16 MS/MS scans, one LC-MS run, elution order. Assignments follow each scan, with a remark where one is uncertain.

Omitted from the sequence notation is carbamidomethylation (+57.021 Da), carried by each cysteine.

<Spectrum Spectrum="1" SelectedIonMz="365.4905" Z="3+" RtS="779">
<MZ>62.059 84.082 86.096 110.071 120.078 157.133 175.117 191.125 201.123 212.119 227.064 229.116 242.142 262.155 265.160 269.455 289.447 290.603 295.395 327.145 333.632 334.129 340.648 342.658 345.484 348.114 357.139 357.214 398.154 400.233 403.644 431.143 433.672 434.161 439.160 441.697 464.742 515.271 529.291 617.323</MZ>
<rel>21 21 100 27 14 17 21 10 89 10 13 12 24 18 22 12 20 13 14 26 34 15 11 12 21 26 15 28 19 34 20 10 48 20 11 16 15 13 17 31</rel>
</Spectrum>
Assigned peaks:
m/z 175.117: y(1)
m/z 400.233: y(4)
m/z 398.154: y(7)^2
m/z 433.672: y(8)^2
m/z 327.145: y(9)^3
m/z 229.116: b(2)
m/z 201.123: a(2)
m/z 86.096: imm(L/I)
Suggested sequence: DLAENNPGAR + a calcium ion in place of two protons (+37.947 Da) (site open)
Est. probability: 35%

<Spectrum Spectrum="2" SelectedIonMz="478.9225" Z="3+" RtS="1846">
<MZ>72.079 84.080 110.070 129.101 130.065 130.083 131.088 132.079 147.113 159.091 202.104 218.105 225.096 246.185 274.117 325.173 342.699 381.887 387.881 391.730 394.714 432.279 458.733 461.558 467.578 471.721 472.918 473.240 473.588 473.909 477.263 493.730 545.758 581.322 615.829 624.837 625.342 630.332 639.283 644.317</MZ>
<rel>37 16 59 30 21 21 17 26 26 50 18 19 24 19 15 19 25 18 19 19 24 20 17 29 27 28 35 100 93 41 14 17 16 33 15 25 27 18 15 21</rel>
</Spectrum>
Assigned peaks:
m/z 147.113: y(1)
m/z 246.185: y(2)
m/z 432.279: y(4)
m/z 391.730: y(7)^2
m/z 581.322: y(10)^2
m/z 387.881: y(10)^3
m/z 624.837: y(11)^2
m/z 274.117: b(2)
m/z 545.758: b(9)^2
m/z 129.101: y(1)-18
m/z 615.829: y(11)-18^2
m/z 493.730: b(8)-17^2
m/z 472.918: parent-18^3
m/z 473.240: parent-17^3
m/z 225.096: int(SH)
m/z 72.079: imm(V)
m/z 84.080: imm(K-17)
m/z 110.070: imm(H)
m/z 159.091: imm(W)
m/z 625.342: y(11)^2 13C
Suggested sequence: WSHELVNHSVVK
Est. probability: 75%

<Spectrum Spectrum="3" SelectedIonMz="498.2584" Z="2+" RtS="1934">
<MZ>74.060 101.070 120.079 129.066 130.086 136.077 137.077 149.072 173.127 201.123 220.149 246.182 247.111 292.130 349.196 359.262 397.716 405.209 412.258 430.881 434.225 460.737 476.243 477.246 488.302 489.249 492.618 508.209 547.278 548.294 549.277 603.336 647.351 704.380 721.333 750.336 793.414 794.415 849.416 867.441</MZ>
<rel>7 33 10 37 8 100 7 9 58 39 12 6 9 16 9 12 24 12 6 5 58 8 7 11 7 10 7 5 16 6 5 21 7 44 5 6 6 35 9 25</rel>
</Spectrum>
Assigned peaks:
m/z 246.182: y(2)
m/z 359.262: y(3)
m/z 488.302: y(4)
m/z 603.336: y(5)
m/z 704.380: y(6)
m/z 867.441: y(7)
m/z 434.225: y(7)^2
m/z 129.066: b(2)
m/z 292.130: b(3)
m/z 508.209: b(5)
m/z 750.336: b(7)
m/z 130.086: y(1)-17
m/z 460.737: y(8)-18^2
m/z 101.070: a(2)
m/z 489.249: parent-18^2
m/z 74.060: imm(T)
m/z 136.077: imm(Y)
Suggested sequence: GAYTDELVK
Est. probability: 99%
Chemical formula: C44H70N10O16
Calculated monoisotopic mass: 994.4971 Da
Backbone bonds with an ion: 6 of 8
Termini: one end was not made by the enzyme

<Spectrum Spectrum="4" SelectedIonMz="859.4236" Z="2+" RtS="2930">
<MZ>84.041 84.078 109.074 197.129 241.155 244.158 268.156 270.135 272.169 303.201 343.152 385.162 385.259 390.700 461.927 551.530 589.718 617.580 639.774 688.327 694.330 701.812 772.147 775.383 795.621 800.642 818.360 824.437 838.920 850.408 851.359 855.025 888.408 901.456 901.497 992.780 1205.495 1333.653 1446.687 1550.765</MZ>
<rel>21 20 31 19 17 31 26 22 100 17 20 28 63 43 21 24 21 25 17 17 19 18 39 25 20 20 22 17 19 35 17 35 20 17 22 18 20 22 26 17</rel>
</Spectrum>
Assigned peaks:
m/z 272.169: y(2)
m/z 385.259: y(3)
m/z 901.456: y(8)
m/z 1333.653: y(12)
m/z 775.383: y(14)^2
m/z 688.327: b(7)
m/z 1446.687: b(14)
m/z 850.408: parent-18^2
Suggested sequence: APTN(deam)GFVEESQTAIPR
Est. probability: 30%

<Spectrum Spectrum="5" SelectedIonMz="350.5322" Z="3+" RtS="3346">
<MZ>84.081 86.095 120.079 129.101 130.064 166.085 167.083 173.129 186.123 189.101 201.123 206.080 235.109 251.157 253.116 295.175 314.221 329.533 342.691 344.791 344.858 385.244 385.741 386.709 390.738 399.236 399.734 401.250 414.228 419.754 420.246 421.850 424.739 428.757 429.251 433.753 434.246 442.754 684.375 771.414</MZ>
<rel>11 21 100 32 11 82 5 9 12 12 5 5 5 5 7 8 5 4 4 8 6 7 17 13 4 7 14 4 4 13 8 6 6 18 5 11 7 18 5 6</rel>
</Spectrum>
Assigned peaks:
m/z 166.085: y(1)
m/z 253.116: y(2)
m/z 186.123: b(2)
m/z 314.221: b(3)
m/z 684.375: b(6)
m/z 342.691: b(6)^2
m/z 399.236: b(7)^2
m/z 442.754: b(8)^2
m/z 235.109: y(2)-18
m/z 433.753: b(8)-18^2
m/z 434.246: b(8)-17^2
m/z 344.858: parent-17^3
m/z 173.129: int(SL-28)
m/z 201.123: int(SL)
m/z 84.081: imm(K-17)
m/z 86.095: imm(L/I)
m/z 120.079: imm(F)
Suggested sequence: GKKPWSLSF
Est. probability: 95%
Chemical formula: C51H76N12O12
Calculated monoisotopic mass: 1048.5706 Da
Backbone bonds with an ion: 5 of 8
Termini: one end was not made by the enzyme

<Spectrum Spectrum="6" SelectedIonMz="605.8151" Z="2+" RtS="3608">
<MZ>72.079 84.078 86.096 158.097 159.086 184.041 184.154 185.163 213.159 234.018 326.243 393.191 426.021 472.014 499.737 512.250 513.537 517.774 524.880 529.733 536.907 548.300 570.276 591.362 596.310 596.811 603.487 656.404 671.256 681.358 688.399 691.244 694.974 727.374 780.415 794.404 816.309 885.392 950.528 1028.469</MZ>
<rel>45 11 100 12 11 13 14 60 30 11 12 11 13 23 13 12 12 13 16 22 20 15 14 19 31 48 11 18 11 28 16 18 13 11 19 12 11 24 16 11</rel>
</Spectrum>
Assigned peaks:
m/z 681.358: y(7)
m/z 780.415: y(8)
m/z 950.528: y(10)
m/z 512.250: b(5)-17
m/z 596.310: parent-18^2
m/z 596.811: parent-17^2
m/z 72.079: imm(V)
m/z 86.096: imm(L/I)
Suggested sequence: QMGLVSGVFGSK as its M+1 isotope
Est. probability: 20%
Runners-up: Q(deam)MGLVSGVFGSK (20%)
The 1 Da shift has two readings: isotope or deamidation.

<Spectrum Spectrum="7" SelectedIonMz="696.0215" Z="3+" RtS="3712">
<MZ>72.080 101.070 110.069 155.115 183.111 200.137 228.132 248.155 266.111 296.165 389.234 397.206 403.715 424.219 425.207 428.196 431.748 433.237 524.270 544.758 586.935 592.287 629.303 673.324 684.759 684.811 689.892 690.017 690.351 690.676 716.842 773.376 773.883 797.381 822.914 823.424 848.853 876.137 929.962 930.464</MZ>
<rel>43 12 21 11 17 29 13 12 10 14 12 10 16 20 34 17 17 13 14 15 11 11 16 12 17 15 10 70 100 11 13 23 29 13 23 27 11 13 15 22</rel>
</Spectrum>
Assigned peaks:
m/z 544.758: y(9)^2
m/z 673.324: y(12)^2
m/z 716.842: y(13)^2
m/z 773.376: y(14)^2
m/z 822.914: y(15)^2
m/z 929.962: y(17)^2
m/z 228.132: b(2)
m/z 424.219: b(4)-18
m/z 425.207: b(4)-17
m/z 524.270: b(5)-17
m/z 101.070: a(1)
m/z 200.137: a(2)
m/z 690.017: parent-18^3
m/z 690.351: parent-17^3
m/z 72.080: imm(V)
m/z 773.883: y(14)^2 13C
m/z 930.464: y(17)^2 13C
Suggested sequence: QVDVVISTVGAQQFTDQTK, carrying a sodium ion in place of a proton (+21.982 Da) at an undetermined site
Est. probability: 35%

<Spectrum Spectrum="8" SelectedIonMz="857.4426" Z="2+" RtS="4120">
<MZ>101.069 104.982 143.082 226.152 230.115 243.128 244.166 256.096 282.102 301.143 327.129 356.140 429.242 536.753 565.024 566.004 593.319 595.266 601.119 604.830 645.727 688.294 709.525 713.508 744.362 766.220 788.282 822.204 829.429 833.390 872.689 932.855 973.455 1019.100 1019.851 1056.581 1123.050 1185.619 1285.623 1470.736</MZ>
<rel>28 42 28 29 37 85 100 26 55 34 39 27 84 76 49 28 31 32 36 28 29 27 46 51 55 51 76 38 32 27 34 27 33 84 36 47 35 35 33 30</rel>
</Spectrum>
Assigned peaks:
m/z 244.166: y(2)
m/z 429.242: y(4)
m/z 744.362: y(6)
m/z 1056.581: y(9)
m/z 1185.619: y(10)
m/z 593.319: y(10)^2
m/z 1285.623: b(12)
m/z 1470.736: b(14)
m/z 226.152: y(2)-18
m/z 256.096: b(3)-18
m/z 327.129: b(4)-18
m/z 101.069: imm(Q)
Suggested sequence: GESAAIEALKEWGQPK
Est. probability: 35%
Runners-up: GESAAIEAIKEWGQPK (35%)
The sequence fits with Ile and with Leu.

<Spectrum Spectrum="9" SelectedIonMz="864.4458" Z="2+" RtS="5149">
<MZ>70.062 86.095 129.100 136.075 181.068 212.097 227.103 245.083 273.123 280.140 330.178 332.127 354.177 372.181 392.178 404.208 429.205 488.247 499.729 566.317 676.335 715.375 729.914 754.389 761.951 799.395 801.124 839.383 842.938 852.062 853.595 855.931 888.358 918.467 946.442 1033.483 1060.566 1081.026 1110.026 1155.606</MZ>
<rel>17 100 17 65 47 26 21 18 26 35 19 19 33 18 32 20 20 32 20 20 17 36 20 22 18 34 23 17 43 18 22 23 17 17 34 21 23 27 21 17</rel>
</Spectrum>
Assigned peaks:
m/z 676.335: y(6)
m/z 918.467: y(8)
m/z 280.140: b(2)
m/z 855.931: parent-17^2
m/z 86.095: imm(L/I)
Suggested sequence: (carb)-HVVFGQVLEGMDVVR
Est. probability: 25%

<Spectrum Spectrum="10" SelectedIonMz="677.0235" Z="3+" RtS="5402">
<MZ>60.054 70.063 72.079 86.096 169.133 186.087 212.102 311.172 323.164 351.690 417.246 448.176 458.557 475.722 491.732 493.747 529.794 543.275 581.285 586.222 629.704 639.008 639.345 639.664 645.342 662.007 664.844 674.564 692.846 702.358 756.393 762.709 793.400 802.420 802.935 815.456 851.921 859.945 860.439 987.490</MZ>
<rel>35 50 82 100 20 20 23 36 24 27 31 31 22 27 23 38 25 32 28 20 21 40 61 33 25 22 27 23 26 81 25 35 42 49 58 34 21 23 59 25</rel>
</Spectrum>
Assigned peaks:
m/z 417.246: y(3)
m/z 645.342: y(5)
m/z 702.358: y(6)
m/z 351.690: y(6)^2
m/z 815.456: y(7)
m/z 859.945: y(15)^2
m/z 639.008: y(17)^3
m/z 212.102: b(3)
m/z 311.172: b(4)
m/z 448.176: b(5)
m/z 70.063: imm(P)
m/z 72.079: imm(V)
m/z 86.096: imm(L/I)
m/z 639.345: y(17)^3 13C
Suggested sequence: GGPVDPQTLVVELGPMEIR + a sodium ion in place of a proton (+21.982 Da) (site open)
Est. probability: 40%

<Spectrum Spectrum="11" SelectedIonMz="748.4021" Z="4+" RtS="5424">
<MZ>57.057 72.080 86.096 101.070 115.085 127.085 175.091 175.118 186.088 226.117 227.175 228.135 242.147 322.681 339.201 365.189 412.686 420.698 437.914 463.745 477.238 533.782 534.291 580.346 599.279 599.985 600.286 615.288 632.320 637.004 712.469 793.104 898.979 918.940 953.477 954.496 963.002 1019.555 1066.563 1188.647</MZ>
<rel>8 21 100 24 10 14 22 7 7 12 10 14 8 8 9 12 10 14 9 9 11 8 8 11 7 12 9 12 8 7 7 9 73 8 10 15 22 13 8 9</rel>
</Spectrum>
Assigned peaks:
m/z 175.118: y(1)
m/z 322.681: y(5)^2
m/z 898.979: y(15)^2
m/z 963.002: y(16)^2
m/z 1019.555: y(17)^2
m/z 1188.647: y(20)^2
m/z 615.288: b(6)
m/z 953.477: b(9)
m/z 1066.563: b(10)
m/z 954.496: y(16)-17^2
m/z 175.091: a(2)
m/z 186.088: int(AN)
m/z 226.117: int(PQ)
m/z 227.175: int(IL)
m/z 228.135: int(VQ)
m/z 242.147: int(QI)
m/z 339.201: int(PQI)
m/z 580.346: int(PQILQ)
m/z 72.080: imm(V)
m/z 86.096: imm(L/I)
m/z 101.070: imm(Q)
Suggested sequence: AMVQANPQILQPMLQE(me)LGKQNPQLMR
Est. probability: 30%
Runners-up: AMVQANPQILQPMLQELGK(me)QNPQLMR (10%)
The peaks do not settle the modification site.

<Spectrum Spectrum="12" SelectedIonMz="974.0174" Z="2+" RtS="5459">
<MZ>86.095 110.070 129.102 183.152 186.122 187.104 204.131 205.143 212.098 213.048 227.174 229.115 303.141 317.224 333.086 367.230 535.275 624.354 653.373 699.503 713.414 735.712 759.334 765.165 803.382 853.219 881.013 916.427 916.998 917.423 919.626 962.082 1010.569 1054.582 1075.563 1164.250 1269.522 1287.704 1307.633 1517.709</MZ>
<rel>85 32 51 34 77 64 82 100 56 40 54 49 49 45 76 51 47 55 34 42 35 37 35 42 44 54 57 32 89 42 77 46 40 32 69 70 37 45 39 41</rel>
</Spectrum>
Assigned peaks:
m/z 204.131: y(2)
m/z 317.224: y(3)
m/z 1075.563: y(10)
m/z 1287.704: y(12)
m/z 333.086: b(3)
m/z 1517.709: b(14)
m/z 129.102: y(1)-18
m/z 186.122: y(2)-18
m/z 187.104: y(2)-17
m/z 624.354: y(6)-17
m/z 86.095: imm(L/I)
Suggested sequence: DCGLTIVLSPEVPNLIGK + a sodium ion in place of a proton (+21.982 Da) (site open)
Est. probability: 35%

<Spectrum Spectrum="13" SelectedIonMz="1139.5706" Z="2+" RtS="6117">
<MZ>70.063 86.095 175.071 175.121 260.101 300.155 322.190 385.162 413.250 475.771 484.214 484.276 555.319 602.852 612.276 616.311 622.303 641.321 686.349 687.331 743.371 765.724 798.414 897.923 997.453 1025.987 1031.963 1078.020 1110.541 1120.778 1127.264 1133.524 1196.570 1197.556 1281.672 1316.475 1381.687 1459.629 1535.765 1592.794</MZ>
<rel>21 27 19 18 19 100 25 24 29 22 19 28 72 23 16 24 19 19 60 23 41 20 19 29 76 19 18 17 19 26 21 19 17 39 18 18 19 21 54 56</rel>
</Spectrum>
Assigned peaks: none
Suggested sequence: not identified

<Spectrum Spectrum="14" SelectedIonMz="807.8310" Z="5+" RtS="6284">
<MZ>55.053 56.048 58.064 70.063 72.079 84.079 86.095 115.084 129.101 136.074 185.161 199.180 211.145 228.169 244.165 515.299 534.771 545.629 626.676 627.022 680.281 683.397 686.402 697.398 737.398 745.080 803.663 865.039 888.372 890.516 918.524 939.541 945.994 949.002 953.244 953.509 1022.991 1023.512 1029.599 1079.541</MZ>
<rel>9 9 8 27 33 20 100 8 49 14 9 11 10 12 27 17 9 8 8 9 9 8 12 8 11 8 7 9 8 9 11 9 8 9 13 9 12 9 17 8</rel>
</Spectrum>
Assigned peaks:
m/z 244.165: y(2)
m/z 1022.991: y(16)^2
m/z 1079.541: y(17)^2
m/z 228.169: b(2)
m/z 939.541: b(17)^2
m/z 745.080: b(20)^3
m/z 129.101: y(1)-18
m/z 211.145: b(2)-17
m/z 683.397: int(PVLVHH)
m/z 70.063: imm(P)
m/z 72.079: imm(V)
m/z 84.079: imm(K-17)
m/z 86.095: imm(L/I)
m/z 136.074: imm(Y)
Suggested sequence: KVPVLVHHDKPLAESQVILEYIDETWENYPILPK with a sodium ion in place of a proton (+21.982 Da); the site is not settled
Est. probability: 40%

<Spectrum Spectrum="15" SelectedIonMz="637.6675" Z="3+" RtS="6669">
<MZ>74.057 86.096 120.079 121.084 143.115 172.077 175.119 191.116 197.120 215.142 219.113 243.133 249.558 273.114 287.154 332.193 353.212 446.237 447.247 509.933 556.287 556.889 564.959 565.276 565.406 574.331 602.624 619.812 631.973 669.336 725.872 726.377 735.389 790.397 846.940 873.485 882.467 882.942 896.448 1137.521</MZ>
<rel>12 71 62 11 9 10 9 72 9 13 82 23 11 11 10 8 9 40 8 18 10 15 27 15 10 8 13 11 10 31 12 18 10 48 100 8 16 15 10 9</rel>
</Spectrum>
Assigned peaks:
m/z 175.119: y(1)
m/z 446.237: y(4)
m/z 619.812: y(11)^2
m/z 669.336: y(12)^2
m/z 725.872: y(13)^2
m/z 790.397: y(14)^2
m/z 846.940: y(15)^2
m/z 882.467: y(16)^2
m/z 219.113: b(2)
m/z 332.193: b(3)
m/z 574.331: b(5)
m/z 873.485: b(8)
m/z 273.114: y(2)-17
m/z 191.116: a(2)
m/z 243.133: int(LE)
m/z 86.096: imm(L/I)
m/z 120.079: imm(F)
m/z 121.084: imm(F) 13C
m/z 726.377: y(13)^2 13C
Suggested sequence: FALEIVEAITNEIGVDR with a sodium ion in place of a proton (+21.982 Da); the site is not settled
Est. probability: 90%

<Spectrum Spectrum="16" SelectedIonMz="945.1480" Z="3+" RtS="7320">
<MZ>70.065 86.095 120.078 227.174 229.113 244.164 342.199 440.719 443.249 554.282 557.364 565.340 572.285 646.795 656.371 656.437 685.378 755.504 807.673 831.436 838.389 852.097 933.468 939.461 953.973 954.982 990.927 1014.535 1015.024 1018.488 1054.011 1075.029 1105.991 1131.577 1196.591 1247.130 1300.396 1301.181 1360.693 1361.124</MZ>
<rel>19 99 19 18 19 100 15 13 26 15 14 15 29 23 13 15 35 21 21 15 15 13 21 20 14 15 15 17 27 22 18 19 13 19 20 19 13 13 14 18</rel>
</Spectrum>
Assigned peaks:
m/z 244.164: y(2)
m/z 557.364: y(5)
m/z 656.437: y(6)
m/z 755.504: y(7)
m/z 953.973: y(17)^2
m/z 1018.488: y(18)^2
m/z 1075.029: y(19)^2
m/z 1131.577: y(20)^2
m/z 1360.693: y(24)^2
m/z 342.199: b(3)
m/z 443.249: b(4)
m/z 572.285: b(5)
m/z 685.378: b(6)
m/z 554.282: b(5)-18
m/z 939.461: parent-17^3
m/z 227.174: int(LL)
m/z 70.065: imm(P)
m/z 86.095: imm(L/I)
Suggested sequence: LDITELLEDLDAEEDENVVVTLVPK, carrying a sodium ion in place of a proton (+21.982 Da) at an undetermined site
Est. probability: 40%

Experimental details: The sample analysed here came from Morus alba. Conditions of this sample: material: suspension culture cells; extract: total protein, phenol extraction, tryptic digest; time: 72 h. The enzyme used for digestion was trypsin. MS/MS on 6550 iFunnel Q-TOF LC/MS, fragmentation by CID.